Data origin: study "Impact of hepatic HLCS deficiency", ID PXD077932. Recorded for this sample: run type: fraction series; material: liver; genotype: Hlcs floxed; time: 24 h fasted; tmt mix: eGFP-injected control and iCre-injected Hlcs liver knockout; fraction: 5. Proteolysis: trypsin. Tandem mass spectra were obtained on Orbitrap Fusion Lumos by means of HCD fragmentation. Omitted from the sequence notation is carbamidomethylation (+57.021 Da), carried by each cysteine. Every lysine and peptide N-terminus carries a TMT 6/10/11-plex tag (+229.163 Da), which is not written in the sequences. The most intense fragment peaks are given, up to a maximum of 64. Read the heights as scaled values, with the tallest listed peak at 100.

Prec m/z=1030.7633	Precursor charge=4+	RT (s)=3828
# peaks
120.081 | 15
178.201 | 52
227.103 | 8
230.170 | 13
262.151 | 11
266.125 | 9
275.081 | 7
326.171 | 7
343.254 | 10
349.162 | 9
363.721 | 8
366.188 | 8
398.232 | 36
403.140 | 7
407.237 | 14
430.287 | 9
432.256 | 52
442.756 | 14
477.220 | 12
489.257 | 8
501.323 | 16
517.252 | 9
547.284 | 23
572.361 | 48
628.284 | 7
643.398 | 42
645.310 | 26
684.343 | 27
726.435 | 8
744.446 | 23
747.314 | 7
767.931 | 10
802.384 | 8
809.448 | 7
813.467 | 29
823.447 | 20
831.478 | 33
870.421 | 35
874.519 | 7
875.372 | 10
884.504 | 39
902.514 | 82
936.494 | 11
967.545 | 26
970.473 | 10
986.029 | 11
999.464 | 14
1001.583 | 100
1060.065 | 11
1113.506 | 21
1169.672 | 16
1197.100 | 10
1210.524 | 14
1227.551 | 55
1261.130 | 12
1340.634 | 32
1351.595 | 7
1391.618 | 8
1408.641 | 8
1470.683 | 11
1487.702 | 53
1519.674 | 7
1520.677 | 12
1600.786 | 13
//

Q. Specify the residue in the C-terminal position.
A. Arginine, R.

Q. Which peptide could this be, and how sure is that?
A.
1. LSAAATSAVPAPNHQPEVFCNQIFINNEWHDAVSR	99%

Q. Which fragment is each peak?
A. imm(F) 120.08; internal-PE 227.10; cleaved tag 230.17; y2 262.15; internal-HQ 266.13; internal-CN 275.08; internal-PEV 326.17; b1 343.25; internal-PNH 349.16; internal-CNQ 403.14; b2 430.29; y4 432.26; internal-PNHQ 477.22; b3 501.32; internal-PAPNH 517.25; y5 547.28; b4 572.36; b5 643.40; internal-PAPNHQ 645.31; y6 684.34; b6-H2O 726.44; b6 744.45; internal-PEVFCN 747.31; b7-H2O 813.47; b15 2+ 823.45; b7 831.48; y7 870.42; a8 874.52; b8-H2O 884.50; b8 902.51; b17 2+ 936.49; b18 2+ 986.03; y8 999.46; b9 1001.58; y9 1113.51; b11 1169.67; y10-NH3 1210.52; y10 1227.55; y11 1340.63; y12-NH3 1470.68; y12 1487.70; y13 1600.79

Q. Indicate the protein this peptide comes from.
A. Aldehyde dehydrogenase, mitochondrial (Aldh2, P47738), residues 19 to 53.

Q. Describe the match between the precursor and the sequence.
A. The calculated value is m/z 1030.7629, and the resulting error is +0.4 ppm.

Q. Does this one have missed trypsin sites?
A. There are none.